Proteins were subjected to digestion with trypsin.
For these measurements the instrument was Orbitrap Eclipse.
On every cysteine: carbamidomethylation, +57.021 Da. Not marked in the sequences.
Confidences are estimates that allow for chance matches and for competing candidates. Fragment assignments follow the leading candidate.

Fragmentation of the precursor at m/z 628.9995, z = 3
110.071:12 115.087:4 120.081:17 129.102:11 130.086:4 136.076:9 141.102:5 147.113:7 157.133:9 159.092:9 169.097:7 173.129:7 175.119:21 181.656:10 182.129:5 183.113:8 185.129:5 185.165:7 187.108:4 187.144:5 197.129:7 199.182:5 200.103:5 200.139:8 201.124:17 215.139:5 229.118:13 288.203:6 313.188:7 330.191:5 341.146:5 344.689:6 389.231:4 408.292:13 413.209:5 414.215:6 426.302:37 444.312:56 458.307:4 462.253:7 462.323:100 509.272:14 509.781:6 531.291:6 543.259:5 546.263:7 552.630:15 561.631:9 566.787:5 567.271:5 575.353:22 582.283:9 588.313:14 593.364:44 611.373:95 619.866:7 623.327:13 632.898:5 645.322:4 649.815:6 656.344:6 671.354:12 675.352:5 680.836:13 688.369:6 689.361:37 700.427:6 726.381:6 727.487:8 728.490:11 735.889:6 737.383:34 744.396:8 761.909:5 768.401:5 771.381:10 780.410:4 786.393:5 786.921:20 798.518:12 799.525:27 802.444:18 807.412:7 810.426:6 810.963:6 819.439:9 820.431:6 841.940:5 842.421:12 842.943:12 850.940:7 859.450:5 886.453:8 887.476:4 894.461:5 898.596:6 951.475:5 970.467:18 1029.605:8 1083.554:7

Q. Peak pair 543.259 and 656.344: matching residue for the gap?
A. The residue matching the gap of 113.085 is leucine or isoleucine (L/I), residue mass 113.084.

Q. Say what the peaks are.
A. y1+ (175.12) | y4+ (531.29) | y5+ (588.31) | y6+ (689.36) | y7+ (802.44) | b3+ (414.22) | b4+ (543.26) | b5+ (656.34) | b8+ (970.47) | b9+ (1083.55) | y6-H2O+ (671.35) | prec-NH3+++ (623.33) | imm(H) (110.07) | imm(Y) (136.08)

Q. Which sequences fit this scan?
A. YLHELDAQLLTGQIDR (confidence 99%)

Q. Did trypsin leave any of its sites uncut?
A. Missed sites: 0.